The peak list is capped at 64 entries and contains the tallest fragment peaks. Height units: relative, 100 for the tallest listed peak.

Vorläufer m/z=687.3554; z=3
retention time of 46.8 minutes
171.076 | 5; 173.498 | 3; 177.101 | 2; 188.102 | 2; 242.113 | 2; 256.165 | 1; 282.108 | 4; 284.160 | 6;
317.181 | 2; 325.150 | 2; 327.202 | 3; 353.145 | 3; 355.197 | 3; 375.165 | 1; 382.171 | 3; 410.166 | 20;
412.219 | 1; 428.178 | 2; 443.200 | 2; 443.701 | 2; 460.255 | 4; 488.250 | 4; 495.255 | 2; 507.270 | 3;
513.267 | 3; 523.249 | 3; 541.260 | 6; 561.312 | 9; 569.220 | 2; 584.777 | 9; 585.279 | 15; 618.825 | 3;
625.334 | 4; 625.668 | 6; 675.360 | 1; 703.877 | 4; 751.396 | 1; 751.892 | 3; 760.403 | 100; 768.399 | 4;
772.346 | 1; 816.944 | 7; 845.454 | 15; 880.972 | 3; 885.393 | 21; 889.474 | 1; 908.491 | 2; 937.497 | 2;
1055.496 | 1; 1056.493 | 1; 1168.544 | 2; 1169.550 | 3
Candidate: EGP[+15.9949]AGLP[+15.9949]GIDGRP[+15.9949]GPIGPAGAR 0.35
Peak identities: 760.403 [y(16)²⁺], 410.166 [b(5)-H2O], 845.454 [y(18)²⁺], 561.312 [y(12)²⁺], 816.944 [y(17)²⁺], 541.260 [b(6)], 625.668 [y(20)³⁺ iso1], 284.160 [GLP[+15.9949] internal], 171.076 [GP[+15.9949] internal], 703.877 [y(15)²⁺], 625.334 [y(20)³⁺], 282.108 [b(3)-H2O], 618.825 [y(13)²⁺], 353.145 [b(4)-H2O], 751.892 [y(16)-NH3²⁺], 880.972 [y(19)²⁺], 523.249 [b(6)-H2O], 513.267 [a(6)], 355.197 [P[+15.9949]AGL internal], 242.113 [GP[+15.9949]A internal], 908.491 [y(10)], 428.178 [b(5)], 937.497 [y(20)²⁺], 751.396 [y(16)-H2O²⁺]

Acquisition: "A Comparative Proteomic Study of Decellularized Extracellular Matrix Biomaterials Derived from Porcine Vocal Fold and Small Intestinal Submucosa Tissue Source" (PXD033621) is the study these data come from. Material from Sus scrofa was analysed. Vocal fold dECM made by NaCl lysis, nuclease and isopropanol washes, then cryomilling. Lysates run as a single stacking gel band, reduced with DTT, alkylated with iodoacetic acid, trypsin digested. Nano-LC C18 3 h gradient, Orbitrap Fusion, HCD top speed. Sample details: material: small intestinal submucosa; treatment: decellularized (commercial). The protein sample was treated with trypsin for digestion. The measurements were made on Orbitrap Fusion.